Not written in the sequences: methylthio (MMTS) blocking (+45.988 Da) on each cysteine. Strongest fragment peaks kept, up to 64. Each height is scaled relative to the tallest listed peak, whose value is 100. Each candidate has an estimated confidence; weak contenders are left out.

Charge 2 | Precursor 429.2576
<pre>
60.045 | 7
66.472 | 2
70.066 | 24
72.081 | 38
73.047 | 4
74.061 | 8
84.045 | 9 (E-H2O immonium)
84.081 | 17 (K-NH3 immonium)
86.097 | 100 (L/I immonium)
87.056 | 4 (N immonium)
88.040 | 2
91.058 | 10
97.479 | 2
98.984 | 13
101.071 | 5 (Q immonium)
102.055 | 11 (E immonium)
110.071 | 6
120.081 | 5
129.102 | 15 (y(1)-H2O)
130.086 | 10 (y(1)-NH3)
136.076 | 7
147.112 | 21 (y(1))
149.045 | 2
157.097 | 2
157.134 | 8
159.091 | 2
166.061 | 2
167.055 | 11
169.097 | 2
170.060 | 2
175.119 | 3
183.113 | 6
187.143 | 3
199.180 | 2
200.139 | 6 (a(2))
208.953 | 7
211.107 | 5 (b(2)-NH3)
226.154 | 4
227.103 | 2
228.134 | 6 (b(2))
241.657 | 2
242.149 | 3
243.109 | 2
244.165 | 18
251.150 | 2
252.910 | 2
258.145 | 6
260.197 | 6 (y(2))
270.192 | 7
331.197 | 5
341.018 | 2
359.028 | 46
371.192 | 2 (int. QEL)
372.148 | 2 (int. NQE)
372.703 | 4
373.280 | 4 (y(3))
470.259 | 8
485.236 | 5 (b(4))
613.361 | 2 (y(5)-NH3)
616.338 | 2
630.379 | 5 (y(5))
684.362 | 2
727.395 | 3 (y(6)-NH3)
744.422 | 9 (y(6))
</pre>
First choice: LNQELIK, 98%
Modifications: none; Calculated mass: 856.5018 Da; Matched intensity: 45%; Bond coverage: 5 of 6; Protein match: DNA primase large subunit (PRI2, P20457); Taxon: Saccharomyces cerevisiae; Measured neutral mass: 856.501 Da; Residues the ladder does not order: Q3-E4

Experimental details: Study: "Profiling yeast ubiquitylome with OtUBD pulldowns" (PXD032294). The sample was obtained from Saccharomyces cerevisiae. Experimental condition: material: whole cell lysate, affinity pulldown eluate; medium: YPD; time: mid-exponential phase. The proteins underwent trypsin digestion. Mass spectrometer used: Q Exactive.